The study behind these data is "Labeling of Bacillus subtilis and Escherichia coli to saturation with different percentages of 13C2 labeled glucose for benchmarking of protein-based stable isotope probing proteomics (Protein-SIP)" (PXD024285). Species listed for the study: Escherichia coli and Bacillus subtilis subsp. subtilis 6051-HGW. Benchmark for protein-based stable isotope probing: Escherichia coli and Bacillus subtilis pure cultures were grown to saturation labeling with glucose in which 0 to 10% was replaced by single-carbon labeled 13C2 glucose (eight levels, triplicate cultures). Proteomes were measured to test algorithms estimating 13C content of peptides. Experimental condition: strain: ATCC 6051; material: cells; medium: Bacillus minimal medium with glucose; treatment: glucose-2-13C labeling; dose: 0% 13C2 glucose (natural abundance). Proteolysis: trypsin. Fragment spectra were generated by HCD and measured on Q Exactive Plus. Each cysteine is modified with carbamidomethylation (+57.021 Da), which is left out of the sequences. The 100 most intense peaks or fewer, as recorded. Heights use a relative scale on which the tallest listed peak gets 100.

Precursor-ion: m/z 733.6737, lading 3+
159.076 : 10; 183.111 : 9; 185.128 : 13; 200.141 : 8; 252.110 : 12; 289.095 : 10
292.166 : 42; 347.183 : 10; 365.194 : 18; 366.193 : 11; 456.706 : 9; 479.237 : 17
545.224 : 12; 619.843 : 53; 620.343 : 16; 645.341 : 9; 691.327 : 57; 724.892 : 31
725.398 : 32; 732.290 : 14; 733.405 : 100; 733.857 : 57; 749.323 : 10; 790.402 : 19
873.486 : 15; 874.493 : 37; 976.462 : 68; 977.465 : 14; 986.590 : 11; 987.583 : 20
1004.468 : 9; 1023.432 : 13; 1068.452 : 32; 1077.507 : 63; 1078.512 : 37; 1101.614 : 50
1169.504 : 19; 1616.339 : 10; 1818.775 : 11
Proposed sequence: YKPNMTCQVTGEVSDDNLK (confidence 0.90)
Modifications: only the fixed ones; Theoretical neutral mass: 2197.9984 Da; Precursor error: +0.4 ppm; Cleavages seen: 6 of 18; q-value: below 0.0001; Organism: Bacillus subtilis; Observed mass: 2197.999 Da; Residues whose order the peaks leave open: Y1-K2, P3-Q8, G11-E12, S14-K19
Fragment assignments: b2 at 292.166 | y6 at 691.327 | y7 at 790.402 | y9 at 976.462 | y9 iso1 at 977.465 | b8 at 1023.432 | y10 at 1077.507 | y10 iso1 at 1078.512